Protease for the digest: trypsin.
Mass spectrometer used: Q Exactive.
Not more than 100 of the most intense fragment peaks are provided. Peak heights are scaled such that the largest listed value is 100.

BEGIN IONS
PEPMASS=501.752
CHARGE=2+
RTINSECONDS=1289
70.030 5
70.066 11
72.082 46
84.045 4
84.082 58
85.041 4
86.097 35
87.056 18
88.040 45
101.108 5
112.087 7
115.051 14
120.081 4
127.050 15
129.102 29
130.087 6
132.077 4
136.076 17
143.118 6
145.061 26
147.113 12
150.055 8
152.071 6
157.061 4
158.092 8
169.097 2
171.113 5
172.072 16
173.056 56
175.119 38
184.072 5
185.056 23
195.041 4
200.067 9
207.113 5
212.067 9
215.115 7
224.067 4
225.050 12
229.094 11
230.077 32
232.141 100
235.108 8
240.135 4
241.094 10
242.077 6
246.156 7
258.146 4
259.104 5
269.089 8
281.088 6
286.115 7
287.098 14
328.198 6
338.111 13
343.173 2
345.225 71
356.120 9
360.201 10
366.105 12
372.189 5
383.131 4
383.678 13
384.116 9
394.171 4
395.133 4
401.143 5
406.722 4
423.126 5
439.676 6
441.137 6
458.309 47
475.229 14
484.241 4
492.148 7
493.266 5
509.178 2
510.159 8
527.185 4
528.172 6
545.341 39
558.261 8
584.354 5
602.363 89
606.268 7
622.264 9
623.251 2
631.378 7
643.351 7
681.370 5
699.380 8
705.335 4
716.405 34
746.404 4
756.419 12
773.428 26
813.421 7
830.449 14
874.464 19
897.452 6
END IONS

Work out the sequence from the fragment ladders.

Converting the precursor at m/z 501.752 (2+) to neutral mass gives 1001.489 Da.

The y ions, taken from the C-terminus, build up from water plus a proton (19.018):
y1 175.119: +156.101 = R
y2 232.141: +57.022 = G
y3 345.225: +113.084 = L/I
y4 458.309: +113.084 = L/I
y5 545.341: +87.032 = S
y6 602.363: +57.022 = G
y7 716.405: +114.042 = N
y8 773.428: +57.023 = G
y9 830.449: +57.021 = G
The whole peptide (MH+) lies 172.05 above the last y ion, matching possibly D + G (order not shown)

b series read N-terminus first; origin at a proton (1.007):
b2 173.056: +172.049 = possibly D + G (order not shown)
b3 230.077: +57.021 = G
b4 287.098: +57.021 = G
b5 401.143: +114.045 = N

Combined: <gap 172.049>GGNGSLLGR. These steps give only the mass of each gap. Each L may be isoleucine.

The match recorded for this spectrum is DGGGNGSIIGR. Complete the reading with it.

172.049: DG, 172.048 by calculation
The whole peptide comes to 1001.489 Da, against 1001.489 measured.

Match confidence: 99%
Annotated peaks:
  175.119 y1
  232.141 y2
  345.225 y3
  458.309 y4
  545.341 y5
  602.363 y6
  716.405 y7
  773.428 y8
  830.449 y9
  173.056 b2
  230.077 b3
  287.098 b4
  401.143 b5
  158.092 y1-NH3
  215.115 y2-NH3
  328.198 y3-NH3
  584.354 y6-H2O
  699.380 y7-NH3
  813.421 y9-NH3
  406.722 y9-H2O^2+
  212.067 b3-H2O
  269.089 b4-H2O
  383.131 b5-H2O
  384.116 b5-NH3
  441.137 b6-NH3
  527.185 b7-H2O
  528.172 b7-NH3
  88.040 a1
  145.061 a2
  259.104 a4
  115.051 internal GG
  143.118 internal IG-CO
  171.113 internal IG
  172.072 internal GN
  229.094 internal GGN
  240.135 internal GSI-H2O
  258.146 internal GSI
  286.115 internal GGGN
  372.189 internal NGSI
  86.097 immonium L/I
  87.056 immonium N
  112.087 immonium R-NH3